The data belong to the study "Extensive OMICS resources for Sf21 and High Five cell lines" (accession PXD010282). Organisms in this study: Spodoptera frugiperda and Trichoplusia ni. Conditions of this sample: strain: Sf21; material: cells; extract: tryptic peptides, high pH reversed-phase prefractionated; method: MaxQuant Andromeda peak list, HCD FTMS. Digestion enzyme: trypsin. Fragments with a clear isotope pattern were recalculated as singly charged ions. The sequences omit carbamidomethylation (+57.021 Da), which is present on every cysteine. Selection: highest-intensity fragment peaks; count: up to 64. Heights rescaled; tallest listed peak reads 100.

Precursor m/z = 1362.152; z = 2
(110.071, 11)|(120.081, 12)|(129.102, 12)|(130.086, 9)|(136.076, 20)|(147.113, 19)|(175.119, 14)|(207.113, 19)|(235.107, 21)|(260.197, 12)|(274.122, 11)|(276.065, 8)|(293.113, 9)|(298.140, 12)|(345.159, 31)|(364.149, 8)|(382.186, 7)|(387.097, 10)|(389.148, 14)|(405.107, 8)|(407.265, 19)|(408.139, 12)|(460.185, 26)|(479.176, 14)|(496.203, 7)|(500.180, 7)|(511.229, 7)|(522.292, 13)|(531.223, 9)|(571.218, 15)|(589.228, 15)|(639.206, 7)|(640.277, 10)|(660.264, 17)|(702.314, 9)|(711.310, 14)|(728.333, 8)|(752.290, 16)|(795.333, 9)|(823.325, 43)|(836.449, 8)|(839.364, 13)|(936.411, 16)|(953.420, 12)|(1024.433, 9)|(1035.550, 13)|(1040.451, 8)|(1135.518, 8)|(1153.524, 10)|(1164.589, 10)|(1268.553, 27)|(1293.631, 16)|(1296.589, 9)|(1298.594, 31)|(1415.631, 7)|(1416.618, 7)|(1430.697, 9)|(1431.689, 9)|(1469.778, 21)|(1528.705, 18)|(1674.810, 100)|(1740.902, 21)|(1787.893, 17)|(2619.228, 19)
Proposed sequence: AYEDCLAIIPFHEEAQNSLDFLK
Certainty: confident, 99%
PTMs: only the fixed ones
Chemical formula: C123H183N29O39S
Explained intensity: 61%
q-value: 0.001
Order not shown by the fragments: A1-Y2, P10-E13, A15-Q16, N17-L19
What each peak is: y1+ 147.113, y2+ 260.197, y3+ 407.265, y4+ 522.292, y7+ 836.449, y9+ 1035.550, y10+ 1164.589, y14+ 1674.810, y15+ 1787.893, b2+ 235.107, b3+ 364.149, b4+ 479.176, b5+ 639.206, b6+ 752.290, b7+ 823.325, b8+ 936.411, y1-H2O+ 129.102, y1-NH3+ 130.086, a2+ 207.113, a7+ 795.333, int. CL 274.122, int. DC 276.065, int. YE 293.113, int. CLA 345.159, int. PFH 382.186, int. EDC-H2O 387.097, int. DCL 389.148, int. EDC 405.107, int. YED 408.139, int. DCLA 460.185, int. PFHE 511.229, int. PFHEEA 711.310, imm H 110.071, imm F 120.081, imm Y 136.076